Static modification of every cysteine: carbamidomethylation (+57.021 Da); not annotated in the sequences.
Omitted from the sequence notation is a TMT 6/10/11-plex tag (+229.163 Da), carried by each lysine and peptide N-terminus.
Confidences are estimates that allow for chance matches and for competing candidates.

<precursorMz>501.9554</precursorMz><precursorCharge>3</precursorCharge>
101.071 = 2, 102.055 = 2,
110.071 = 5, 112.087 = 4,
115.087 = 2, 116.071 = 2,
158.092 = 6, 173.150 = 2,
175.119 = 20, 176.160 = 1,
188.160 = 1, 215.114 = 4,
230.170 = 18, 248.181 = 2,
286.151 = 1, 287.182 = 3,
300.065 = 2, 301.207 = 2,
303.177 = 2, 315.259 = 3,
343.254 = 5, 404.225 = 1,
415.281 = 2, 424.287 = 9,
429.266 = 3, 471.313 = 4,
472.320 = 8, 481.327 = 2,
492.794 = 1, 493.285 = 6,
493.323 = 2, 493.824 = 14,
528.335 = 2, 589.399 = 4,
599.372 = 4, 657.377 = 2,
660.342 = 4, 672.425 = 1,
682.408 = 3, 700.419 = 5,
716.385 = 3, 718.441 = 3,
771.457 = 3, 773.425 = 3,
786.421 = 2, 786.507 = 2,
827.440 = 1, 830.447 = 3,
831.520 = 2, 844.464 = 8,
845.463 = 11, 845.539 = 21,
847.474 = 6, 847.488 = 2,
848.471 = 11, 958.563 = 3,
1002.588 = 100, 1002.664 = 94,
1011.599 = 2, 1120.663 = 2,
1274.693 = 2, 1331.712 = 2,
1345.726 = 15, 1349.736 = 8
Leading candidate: AQVEEEGKR
Certainty: 90%
Modifications: only the fixed ones | Molecular formula: C58[13C]8H112N16[15N]2O21 | Theoretical neutral mass: 1502.8459 Da | Precursor error: -1.0 ppm | Bond coverage: 7 of 8 | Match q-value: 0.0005 | Source protein: Envoplakin (EVPL, Q92817) | Location: 977-985 | Organism: Homo sapiens | Observed mass: 1502.844 Da
Fragment annotation: 175.119 is y1; 589.399 is y3; 718.441 is y4; 847.488 is y5; 301.207 is b1; 429.266 is b2; 528.335 is b3; 657.377 is b4; 786.421 is b5; 158.092 is y1-NH3; 101.071 is immonium Q; 102.055 is immonium E; 112.087 is immonium R-NH3; 230.170 is tag ion

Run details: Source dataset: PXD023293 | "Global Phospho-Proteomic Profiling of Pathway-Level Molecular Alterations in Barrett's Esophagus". The sample was prepared from Homo sapiens. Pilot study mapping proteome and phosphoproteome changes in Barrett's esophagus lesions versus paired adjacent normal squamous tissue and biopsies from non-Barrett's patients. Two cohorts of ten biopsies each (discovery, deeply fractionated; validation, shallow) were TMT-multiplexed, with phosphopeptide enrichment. Conditions of this sample: material: esophageal biopsy; multiplexed: Barrett's esophagus, paired adjacent normal and non-Barrett's control biopsies. The sample was digested using trypsin. MS/MS acquired on Q Exactive HF-X. Multiply charged fragments may be listed at their singly charged m/z, since the data were charge-deconvoluted.